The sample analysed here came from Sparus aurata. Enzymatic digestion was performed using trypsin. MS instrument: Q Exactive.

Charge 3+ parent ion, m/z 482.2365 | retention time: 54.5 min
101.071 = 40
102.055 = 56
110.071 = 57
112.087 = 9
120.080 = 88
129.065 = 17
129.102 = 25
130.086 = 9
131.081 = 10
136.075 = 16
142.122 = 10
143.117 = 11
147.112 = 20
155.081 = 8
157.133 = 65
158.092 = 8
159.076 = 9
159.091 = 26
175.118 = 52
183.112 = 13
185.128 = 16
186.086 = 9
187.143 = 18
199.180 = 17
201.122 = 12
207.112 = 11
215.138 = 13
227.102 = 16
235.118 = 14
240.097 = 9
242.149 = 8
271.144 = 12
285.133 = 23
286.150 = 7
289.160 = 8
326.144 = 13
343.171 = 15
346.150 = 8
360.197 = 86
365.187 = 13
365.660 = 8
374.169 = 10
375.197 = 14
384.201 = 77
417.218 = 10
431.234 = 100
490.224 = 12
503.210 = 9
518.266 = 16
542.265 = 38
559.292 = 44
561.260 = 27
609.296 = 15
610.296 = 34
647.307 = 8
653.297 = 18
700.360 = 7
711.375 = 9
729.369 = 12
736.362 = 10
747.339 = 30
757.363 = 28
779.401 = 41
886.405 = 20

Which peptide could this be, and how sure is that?
VFHPEFEQAGQR - 99%

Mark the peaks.
101.07 imm Q, 102.06 imm E, 110.07 imm H, 112.09 imm R-NH3, 120.08 imm F, 129.07 AG internal, 158.09 y1-NH3, 175.12 y1, 186.09 GQ internal, 227.10 PE internal, 235.12 HP internal, 285.13 FH internal, 286.15 y2-NH3, 343.17 y3-NH3, 360.20 y3, 374.17 PEF internal, 384.20 b3, 431.23 y4, 503.21 PEFE internal, 542.27 y5-NH3, 559.29 y5, 610.30 b5, 729.37 a6, 757.36 b6, 886.41 b7

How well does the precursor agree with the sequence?
Theoretical m/z = 482.2371, thus error = -1.3 ppm.

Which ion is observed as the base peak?
Ion y4 is the peak at m/z 431.234: the last 4 residues (AGQR), charge 1+.

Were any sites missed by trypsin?
Missed sites: 0.

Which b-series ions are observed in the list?
b3, b5, b6 and b7.